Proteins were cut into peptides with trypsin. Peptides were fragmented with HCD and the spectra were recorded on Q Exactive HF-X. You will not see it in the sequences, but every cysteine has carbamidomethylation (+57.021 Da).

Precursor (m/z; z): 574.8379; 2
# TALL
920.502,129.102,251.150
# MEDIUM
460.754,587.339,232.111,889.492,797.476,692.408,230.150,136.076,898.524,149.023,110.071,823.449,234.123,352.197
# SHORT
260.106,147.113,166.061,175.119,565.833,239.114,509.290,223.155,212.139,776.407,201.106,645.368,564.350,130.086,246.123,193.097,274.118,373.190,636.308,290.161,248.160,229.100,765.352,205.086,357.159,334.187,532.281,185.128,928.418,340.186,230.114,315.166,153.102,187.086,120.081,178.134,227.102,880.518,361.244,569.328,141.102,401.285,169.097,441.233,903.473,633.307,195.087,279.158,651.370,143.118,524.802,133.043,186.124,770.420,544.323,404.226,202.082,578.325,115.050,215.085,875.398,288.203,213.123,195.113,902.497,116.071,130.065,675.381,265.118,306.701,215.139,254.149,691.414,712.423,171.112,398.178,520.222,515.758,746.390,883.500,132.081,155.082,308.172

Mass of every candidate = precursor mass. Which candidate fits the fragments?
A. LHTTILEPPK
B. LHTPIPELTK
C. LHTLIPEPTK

Candidate B. Count of matched b and y ions: 5 for A, 8 for B and 6 for C.

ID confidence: 99%
Peak annotations: y1 147.113, y2 248.160, y3 361.244, y5 587.339, y7 797.476, y8 898.524, b2 251.150, b3 352.197, y1-H2O 129.102, y1-NH3 130.086, y2-H2O 230.150, y5-H2O 569.328, y8-H2O 880.518, y9-H2O^2+ 509.290, b3-H2O 334.187, b5-H2O 544.323, b7-H2O 770.420, b8-H2O 883.500, a2 223.155, parent-H2O^2+ 565.833, int(IPE) 340.186, int(PELT) 441.233, int(PIPELT) 651.370, imm. H 110.071
Probable second peptide in the scan: CVLMLQQTR/2 at m/z 574.80, with y1 175.119, b2 260.106, b3 373.190, y3 404.226, y4 532.281, y5 645.368, y6 776.407, y7 889.492